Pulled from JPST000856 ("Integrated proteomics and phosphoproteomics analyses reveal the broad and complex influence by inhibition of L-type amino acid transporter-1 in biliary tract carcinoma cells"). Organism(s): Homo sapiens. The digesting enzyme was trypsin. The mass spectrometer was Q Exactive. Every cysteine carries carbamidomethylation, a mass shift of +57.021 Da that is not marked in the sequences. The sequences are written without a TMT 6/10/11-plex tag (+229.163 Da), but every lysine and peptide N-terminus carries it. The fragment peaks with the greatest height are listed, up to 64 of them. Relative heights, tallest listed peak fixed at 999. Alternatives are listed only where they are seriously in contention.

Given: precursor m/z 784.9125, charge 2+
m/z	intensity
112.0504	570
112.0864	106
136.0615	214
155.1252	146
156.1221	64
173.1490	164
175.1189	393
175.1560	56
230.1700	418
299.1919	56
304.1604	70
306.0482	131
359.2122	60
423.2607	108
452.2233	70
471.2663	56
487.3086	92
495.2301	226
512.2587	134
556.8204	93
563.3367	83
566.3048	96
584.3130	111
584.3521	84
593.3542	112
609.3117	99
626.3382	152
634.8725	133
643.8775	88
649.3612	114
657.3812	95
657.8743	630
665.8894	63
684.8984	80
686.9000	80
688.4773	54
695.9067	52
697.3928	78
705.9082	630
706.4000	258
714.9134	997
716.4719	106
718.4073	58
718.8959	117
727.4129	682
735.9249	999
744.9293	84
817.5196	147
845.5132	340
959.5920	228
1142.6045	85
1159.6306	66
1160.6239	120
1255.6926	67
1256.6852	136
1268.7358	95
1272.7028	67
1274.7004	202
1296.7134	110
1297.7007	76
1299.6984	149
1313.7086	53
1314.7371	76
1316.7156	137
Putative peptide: EKEPS[Phospho]RER - near certain, 99%
Modifications: phosphorylation on S5; Theoretical neutral mass: 1567.8125 Da; Error: -1.3 ppm; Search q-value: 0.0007; Protein match: THO complex subunit 2 (THOC2, Q8NI27); Location: 1360-1367; Organism: Homo sapiens; Observed mass: 1567.810 Da; Order taken from the database: P4-R6
Annotated peaks:
175.12	y1
304.16	y2
359.21	b1
716.47	b2
845.51	b3
626.34	y5-H3PO4
556.82	y7-H3PO4^2+
584.35	b6-H3PO4^2+
688.48	a2
817.52	a3
735.92	parent-H3PO4^2+
112.09	imm(R-NH3)
230.17	whole tag